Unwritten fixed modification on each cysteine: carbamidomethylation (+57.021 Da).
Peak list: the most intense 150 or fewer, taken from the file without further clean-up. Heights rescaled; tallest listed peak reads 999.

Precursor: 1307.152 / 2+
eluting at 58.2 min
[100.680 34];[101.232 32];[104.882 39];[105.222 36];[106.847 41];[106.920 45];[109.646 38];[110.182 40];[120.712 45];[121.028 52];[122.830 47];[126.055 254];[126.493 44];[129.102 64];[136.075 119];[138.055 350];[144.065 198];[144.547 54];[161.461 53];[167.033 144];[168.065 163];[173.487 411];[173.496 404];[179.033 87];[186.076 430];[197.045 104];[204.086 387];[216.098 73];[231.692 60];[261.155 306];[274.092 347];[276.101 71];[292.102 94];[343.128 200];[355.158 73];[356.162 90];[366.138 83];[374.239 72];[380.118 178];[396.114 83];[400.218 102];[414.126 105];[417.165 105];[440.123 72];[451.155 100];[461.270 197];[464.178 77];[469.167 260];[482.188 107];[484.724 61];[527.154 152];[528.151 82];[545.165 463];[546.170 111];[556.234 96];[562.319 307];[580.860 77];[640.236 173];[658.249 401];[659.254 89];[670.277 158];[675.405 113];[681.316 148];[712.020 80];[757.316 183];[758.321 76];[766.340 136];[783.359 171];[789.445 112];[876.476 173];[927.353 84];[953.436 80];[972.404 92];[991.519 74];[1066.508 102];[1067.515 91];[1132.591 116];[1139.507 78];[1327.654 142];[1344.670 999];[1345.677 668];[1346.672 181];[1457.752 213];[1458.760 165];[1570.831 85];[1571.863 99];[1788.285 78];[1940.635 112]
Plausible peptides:
1. N(-nh3)GDSGMLVNTALLPDAANSNITSIGGK (prob. 70%)
Matched peaks: 261.155 y3, 374.239 y4, 461.270 y5, 562.319 y6, 675.405 y7, 789.445 y8, 876.476 y9, 1132.591 y12, 1344.670 y14, 1457.752 y15, 1570.831 y16, 414.126 b5, 545.165 b6, 658.249 b7, 757.316 b8, 972.404 b10, 129.102 y1-H2O, 1327.654 y14-NH3, 396.114 b5-H2O, 527.154 b6-H2O, 640.236 b7-H2O, 1139.507 b12-NH3, 276.101 int(SGM), 355.158 int(PDAA), 400.218 int(NTAL), 556.234 int(PDAANS), 546.170 b6 13C, 659.254 b7 13C, 758.321 b8 13C, 1345.677 y14 13C, 1346.672 y14 13C2, 1458.760 y15 13C

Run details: For digestion, trypsin was used. Acquisition details: instrument Orbitrap Fusion, fragmentation HCD.